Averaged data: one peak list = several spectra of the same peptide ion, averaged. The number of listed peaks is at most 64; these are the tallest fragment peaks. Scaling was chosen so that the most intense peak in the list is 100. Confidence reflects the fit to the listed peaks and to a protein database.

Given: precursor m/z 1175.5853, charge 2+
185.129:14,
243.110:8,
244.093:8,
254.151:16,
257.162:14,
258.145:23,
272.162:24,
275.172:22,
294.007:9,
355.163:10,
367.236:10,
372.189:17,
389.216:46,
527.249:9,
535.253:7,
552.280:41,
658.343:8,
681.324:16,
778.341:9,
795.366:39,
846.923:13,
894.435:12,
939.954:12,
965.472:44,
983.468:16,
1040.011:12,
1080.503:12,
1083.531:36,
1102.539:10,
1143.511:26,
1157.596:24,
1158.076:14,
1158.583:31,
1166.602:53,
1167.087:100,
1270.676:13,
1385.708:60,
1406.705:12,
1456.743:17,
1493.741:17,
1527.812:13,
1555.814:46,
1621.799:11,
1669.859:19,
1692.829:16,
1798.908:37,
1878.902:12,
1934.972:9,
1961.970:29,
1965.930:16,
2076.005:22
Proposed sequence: AISLSGEAQSGRIDAVNEYNQK (99%)
PTMs: none | Bond coverage: 18 of 21 | From protein: Protein YdgA (ydgA, P77804) | Protein positions: 188-209 | Order not shown by the fragments: A1-I2, G6-E7, G11-R12
Fragment annotation: 185.129 [b2] | 243.110 [int(NQ)] | 244.093 [int(NE)] | 254.151 [b3-H2O] | 257.162 [y2-H2O] | 258.145 [y2-NH3] | 272.162 [b3] | 275.172 [y2] | 367.236 [b4-H2O] | 372.189 [y3-NH3] | 389.216 [y3] | 535.253 [y4-NH3] | 552.280 [y4] | 658.343 [b7] | 681.324 [y5] | 778.341 [y6-NH3] | 795.366 [y6] | 846.923 [y15++] | 894.435 [y7] | 939.954 [y17++] | 965.472 [y8] | 983.468 [y18++] | 1040.011 [y19++] | 1080.503 [y9] | 1083.531 [y20++] | 1102.539 [b21++] | 1157.596 [b12] | 1158.583 [b12 isotope] | 1167.087 [precursor-NH3++] | 1270.676 [b13] | 1385.708 [b14] | 1406.705 [y12] | 1456.743 [b15] | 1493.741 [y13] | 1527.812 [a16] | 1555.814 [b16] | 1621.799 [y14] | 1669.859 [b17] | 1692.829 [y15] | 1798.908 [b18] | 1878.902 [y17] | 1961.970 [b19] | 1965.930 [y18] | 2076.005 [b20]

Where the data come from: The material is from Escherichia coli. Fragmentation method: HCD.